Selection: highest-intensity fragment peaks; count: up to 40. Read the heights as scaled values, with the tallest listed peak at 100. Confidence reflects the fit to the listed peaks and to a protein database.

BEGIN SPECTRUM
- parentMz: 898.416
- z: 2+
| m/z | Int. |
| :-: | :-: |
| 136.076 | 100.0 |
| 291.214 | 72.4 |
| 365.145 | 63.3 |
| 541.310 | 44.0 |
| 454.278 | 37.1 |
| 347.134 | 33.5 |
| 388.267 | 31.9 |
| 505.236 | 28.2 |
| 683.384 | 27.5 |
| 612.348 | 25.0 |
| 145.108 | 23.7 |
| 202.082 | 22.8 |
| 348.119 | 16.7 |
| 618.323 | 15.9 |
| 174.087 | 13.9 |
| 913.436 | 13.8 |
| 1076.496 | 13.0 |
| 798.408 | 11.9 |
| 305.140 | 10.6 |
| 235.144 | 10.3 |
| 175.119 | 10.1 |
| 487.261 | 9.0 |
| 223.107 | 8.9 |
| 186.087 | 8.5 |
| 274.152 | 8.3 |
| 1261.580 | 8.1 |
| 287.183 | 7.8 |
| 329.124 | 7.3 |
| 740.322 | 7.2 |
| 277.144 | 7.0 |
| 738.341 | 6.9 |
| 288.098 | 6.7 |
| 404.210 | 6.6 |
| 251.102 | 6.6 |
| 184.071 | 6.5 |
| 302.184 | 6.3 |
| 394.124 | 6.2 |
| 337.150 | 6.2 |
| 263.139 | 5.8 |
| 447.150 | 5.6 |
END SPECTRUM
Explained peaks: {"136.08": "Y immonium", "145.11": "whole tag", "174.09": "a2", "184.07": "b2-H2O", "186.09": "internal-GQ", "202.08": "b2", "223.11": "internal-SY-CO", "235.14": "internal-YV-CO", "251.10": "internal-SY", "263.14": "internal-YV", "291.21": "y1", "337.15": "a3", "347.13": "b3-H2O", "348.12": "b3-NH3", "365.15": "b3", "394.12": "internal-YDD", "454.28": "y2", "541.31": "y3", "612.35": "y4", "683.38": "y5", "798.41": "y6", "913.44": "y7", "1076.50": "y8", "1261.58": "y10"}
Rank 1: NSYVAGQYDDAASYK[iTRAQ4plex]
Probability correct: 99%
Mods: an iTRAQ 4-plex tag on K15
Elemental formula: C76[13C]3H114N19[15N]O28
Intensity explained: 77%
Backbone bonds with an ion: 11 of 14
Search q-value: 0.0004
From protein: Glucose-6-phosphate 1-dehydrogenase X (G6pdx, Q00612)
Taxon: Mus musculus
Order taken from the database: N1-S2, V4-A5, G6-Q7

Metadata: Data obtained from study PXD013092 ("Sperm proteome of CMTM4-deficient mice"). Sampled organism(s): Mus musculus. Recorded for this sample: material: sperm; itraq mix: Cmtm4 knockout and wild type. Proteins were digested with trypsin. Recorded on Q Exactive.